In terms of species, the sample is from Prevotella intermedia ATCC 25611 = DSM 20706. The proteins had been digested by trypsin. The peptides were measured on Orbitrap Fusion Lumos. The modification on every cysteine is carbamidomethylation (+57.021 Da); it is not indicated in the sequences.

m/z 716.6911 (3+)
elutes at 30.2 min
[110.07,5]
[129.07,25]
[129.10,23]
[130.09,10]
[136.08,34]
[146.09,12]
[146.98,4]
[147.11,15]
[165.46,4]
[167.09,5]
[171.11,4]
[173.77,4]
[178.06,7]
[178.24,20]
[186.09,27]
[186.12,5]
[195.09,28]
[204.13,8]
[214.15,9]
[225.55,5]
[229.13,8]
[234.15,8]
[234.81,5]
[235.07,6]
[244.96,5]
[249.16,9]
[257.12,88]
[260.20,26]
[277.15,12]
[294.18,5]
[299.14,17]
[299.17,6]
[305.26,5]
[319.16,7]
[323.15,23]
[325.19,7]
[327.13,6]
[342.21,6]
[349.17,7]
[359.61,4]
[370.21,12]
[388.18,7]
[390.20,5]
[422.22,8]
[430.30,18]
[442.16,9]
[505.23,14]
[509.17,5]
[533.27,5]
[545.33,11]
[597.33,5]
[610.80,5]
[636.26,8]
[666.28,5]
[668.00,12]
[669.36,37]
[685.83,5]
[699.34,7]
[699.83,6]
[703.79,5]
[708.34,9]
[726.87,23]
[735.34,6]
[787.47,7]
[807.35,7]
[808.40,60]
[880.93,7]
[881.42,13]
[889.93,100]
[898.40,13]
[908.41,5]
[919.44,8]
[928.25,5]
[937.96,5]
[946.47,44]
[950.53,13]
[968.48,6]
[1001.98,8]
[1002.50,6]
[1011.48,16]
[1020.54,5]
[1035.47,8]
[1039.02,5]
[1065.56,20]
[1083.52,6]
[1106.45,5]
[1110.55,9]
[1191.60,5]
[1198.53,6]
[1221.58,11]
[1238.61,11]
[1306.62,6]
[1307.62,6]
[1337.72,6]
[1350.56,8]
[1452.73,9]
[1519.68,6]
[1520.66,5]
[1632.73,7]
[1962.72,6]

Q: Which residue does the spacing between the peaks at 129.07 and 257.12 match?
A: The observed gap, 128.05, agrees with the residue mass of glutamine (Q), 128.06.

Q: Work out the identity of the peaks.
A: y1+ 147.11 | y2+ 260.20 | y4+ 430.30 | y5+ 545.33 | y7+ 787.47 | y8+ 950.53 | y9+ 1065.56 | y10++ 597.33 | y12++ 669.36 | y13+ 1452.73 | y13++ 726.87 | y14++ 808.40 | y15++ 889.93 | y16++ 946.47 | y18++ 1039.02 | b2+ 129.07 | b3+ 257.12 | b4+ 370.21 | b5+ 533.27 | b8+ 898.40 | b10+ 1083.52 | b11+ 1198.53 | y1-H2O+ 129.10 | y1-NH3+ 130.09 | y15-H2O++ 880.93 | y15-NH3++ 881.42 | y16-NH3++ 937.96 | y17-NH3++ 1001.98 | a3+ 229.13 | a4+ 342.21 | internal GI 171.11 | internal GQ 186.09 | internal GK 186.12 | internal IY-CO 249.16 | internal IY 277.15 | internal YY-CO 299.14 | internal GQI 299.17 | internal YY 327.13 | internal DSGK 388.18 | internal YYD 442.16 | Imm-Y 136.08

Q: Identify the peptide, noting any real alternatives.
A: AGQIYYDSGKDYNKDGILK
Confidence: firm
Not ruled out: -

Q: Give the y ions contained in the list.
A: y1, y2, y4, y5, y7, y8, y9, y10, y12, y13, y14, y15, y16 and y18.